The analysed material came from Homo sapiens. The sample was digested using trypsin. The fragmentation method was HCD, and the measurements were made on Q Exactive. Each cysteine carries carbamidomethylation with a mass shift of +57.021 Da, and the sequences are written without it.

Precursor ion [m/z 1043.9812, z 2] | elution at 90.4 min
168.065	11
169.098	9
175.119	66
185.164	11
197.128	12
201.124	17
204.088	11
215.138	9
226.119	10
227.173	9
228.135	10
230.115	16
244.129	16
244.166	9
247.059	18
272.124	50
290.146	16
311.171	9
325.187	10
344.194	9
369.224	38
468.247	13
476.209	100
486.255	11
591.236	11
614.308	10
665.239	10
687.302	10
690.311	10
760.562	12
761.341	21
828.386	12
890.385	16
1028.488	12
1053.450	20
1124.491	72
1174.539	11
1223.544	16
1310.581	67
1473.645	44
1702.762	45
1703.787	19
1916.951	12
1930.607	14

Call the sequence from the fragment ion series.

Neutral mass 2085.948 Da (precursor m/z 1043.9812, 2+).

The y ions, taken from the C-terminus, build up from water plus a proton (19.018):
y1 175.119: +156.101 = R
y2 290.146: +115.027 = D
y 476.209: +186.063 = possibly W, or A + D, or E + G
y 591.236: +115.027 = D
y 690.311: +99.075 = V
y 761.341: +71.030 = A
y 890.385: +129.044 = E
y 1053.450: +163.065 = Y
y 1124.491: +71.041 = A
y 1223.544: +99.053 = V
y 1310.581: +87.037 = S
y 1473.645: +163.064 = Y
y 1702.762: +229.117 = possibly Q + T
MH+ exceeds the last y ion by 384.19, corresponding to a gap (residues unknown)

b ladder from the N-terminus, baseline proton = 1.007:
b 272.124: +271.117 = possibly D + R
b 486.255: +214.131 = possibly L/I + T
b 614.308: +128.053 = Q

From b 272.124, y 1702.762 and the neutral mass: 113.08 = L/I
From b 486.255, y 1702.762 and the neutral mass: 101.05 = T

Reading, N- to C-terminus: (271.117 Da)LTQYSVAYEAVD(186.063 Da)DR (unresolved stretches are given as masses). L = Leu or Ile.

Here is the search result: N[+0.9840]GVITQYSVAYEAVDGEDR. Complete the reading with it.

271.117: N[+0.9840]GV, 271.117 by calculation
186.063: GE, 186.064 by calculation
Total: 2085.949 Da calculated, 2085.948 Da from the precursor.

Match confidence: high, 95%
Fragment annotation:
* 175.119 = y1
* 197.128 = int IT-18
* 215.138 = int IT
* 230.115 = int TQ
* 244.129 = a3
* 272.124 = b3
* 290.146 = y2
* 468.247 = b5-18
* 476.209 = y4
* 486.255 = b5
* 591.236 = y5
* 614.308 = b6
* 690.311 = y6
* 761.341 = y7
* 890.385 = y8
* 1053.450 = y9
* 1124.491 = y10
* 1223.544 = y11
* 1310.581 = y12
* 1473.645 = y13
* 1702.762 = y15